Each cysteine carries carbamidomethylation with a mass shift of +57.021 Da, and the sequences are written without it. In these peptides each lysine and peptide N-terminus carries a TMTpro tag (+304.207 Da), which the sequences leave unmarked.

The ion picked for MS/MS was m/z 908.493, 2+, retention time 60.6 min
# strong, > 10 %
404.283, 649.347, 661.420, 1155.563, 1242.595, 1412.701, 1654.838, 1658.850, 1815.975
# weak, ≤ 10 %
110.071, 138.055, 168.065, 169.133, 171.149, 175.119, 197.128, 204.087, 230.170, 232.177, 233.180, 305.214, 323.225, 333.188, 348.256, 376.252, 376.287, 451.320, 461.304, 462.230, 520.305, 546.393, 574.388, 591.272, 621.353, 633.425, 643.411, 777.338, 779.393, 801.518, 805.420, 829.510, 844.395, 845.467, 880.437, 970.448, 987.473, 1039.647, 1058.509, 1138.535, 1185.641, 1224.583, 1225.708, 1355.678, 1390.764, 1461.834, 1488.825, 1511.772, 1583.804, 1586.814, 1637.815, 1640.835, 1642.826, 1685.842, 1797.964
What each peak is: 1815.975 [parent] | 1155.563 [y11] | 1412.701 [y14] | 1242.595 [y12] | 404.283 [b1] | 661.420 [b4] | 987.473 [y9] | 574.388 [b3] | 829.510 [b6] | 305.214 [cleaved tag] | 376.287 [a1] | 461.304 [b2] | 591.272 [y5] | 175.119 [y1] | 1355.678 [y13] | 546.393 [a3] | 333.188 [y3] | 462.230 [y4] | 777.338 [y7] | 970.448 [y9-17] | 1058.509 [y10] | 1039.647 [b8] | 633.425 [a4] | 643.411 [b4-18] | 801.518 [a6] | 1138.535 [y11-17] | 1225.708 [b10] | 1224.583 [y12-18]
Top hit: VGLSPAPLGEEEASR
Probability: 99%
Not ruled out: nothing close
Modified residues: only the fixed ones
Calculated mass: 1814.9699 Da
Intensity explained: 55%
Bonds covered: 11 of 14
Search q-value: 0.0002
Organism: Rattus norvegicus

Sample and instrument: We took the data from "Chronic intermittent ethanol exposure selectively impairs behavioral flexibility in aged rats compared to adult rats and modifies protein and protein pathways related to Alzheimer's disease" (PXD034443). Sample origin: Rattus norvegicus. Proteins were subjected to digestion with trypsin. For these measurements the instrument was Q Exactive HF.